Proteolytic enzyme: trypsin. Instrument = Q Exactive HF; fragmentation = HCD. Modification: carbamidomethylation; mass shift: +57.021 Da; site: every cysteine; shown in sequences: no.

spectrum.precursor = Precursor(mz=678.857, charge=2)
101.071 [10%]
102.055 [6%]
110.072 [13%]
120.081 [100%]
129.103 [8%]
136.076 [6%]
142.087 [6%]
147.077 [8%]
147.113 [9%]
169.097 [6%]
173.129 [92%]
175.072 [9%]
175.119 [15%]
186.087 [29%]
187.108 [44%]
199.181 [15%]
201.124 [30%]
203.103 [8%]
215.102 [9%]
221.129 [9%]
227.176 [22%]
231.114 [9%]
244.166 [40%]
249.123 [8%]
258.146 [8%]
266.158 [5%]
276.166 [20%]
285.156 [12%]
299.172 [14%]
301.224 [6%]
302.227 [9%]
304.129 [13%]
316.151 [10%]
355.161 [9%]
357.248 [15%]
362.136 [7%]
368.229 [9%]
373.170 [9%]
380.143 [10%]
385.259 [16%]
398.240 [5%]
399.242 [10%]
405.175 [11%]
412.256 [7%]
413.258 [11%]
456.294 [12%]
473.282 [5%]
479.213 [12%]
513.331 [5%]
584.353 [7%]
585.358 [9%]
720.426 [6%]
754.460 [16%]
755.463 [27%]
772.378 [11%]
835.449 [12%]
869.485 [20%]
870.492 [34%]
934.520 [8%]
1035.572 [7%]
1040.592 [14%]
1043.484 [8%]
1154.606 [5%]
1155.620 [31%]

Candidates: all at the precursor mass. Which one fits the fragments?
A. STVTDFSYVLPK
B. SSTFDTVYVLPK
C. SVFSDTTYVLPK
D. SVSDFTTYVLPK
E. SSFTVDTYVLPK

E, namely SSFTVDTYVLPK.

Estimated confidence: 0.99
Peak labels:
120.081 imm F
244.166 y2
357.248 y3
304.129 b3-18
479.213 int(VDTY)
835.449 y7
405.175 b4-18
316.151 int(TVD)
380.143 int(DTY)
175.072 b2
147.113 y1
934.520 y8
129.103 y1-18
147.077 a2
1035.572 y9
362.136 int(DTY-18)
136.076 imm Y
720.426 y6